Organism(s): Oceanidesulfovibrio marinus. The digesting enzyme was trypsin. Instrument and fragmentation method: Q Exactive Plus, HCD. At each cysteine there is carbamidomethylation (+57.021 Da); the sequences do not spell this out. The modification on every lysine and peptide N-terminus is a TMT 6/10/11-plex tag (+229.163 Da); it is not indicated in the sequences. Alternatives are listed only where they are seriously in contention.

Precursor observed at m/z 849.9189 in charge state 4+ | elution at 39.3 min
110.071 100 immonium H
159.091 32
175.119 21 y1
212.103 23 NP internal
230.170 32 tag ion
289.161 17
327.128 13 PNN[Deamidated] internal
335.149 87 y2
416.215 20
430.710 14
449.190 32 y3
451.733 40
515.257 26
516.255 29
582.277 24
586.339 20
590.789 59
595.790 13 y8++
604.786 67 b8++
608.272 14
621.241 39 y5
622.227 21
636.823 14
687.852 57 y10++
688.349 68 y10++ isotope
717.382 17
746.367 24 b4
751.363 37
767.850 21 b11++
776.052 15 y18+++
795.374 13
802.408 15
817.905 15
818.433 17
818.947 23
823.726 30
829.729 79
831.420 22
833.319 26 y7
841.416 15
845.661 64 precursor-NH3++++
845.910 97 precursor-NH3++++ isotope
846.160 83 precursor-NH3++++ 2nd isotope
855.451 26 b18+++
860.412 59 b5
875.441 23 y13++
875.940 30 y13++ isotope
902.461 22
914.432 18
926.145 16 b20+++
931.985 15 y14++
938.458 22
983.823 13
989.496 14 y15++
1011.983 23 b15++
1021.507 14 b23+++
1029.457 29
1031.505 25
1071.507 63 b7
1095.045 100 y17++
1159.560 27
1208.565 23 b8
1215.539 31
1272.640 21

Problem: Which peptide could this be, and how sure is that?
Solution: LCENNPNHPNN[Deamidated]IFIDAIKPDGDNCR (fairly confident); or LCENNPNHPN[Deamidated]NIFIDAIKPDGDNCR (doubtful)
The site of the modification is ambiguous.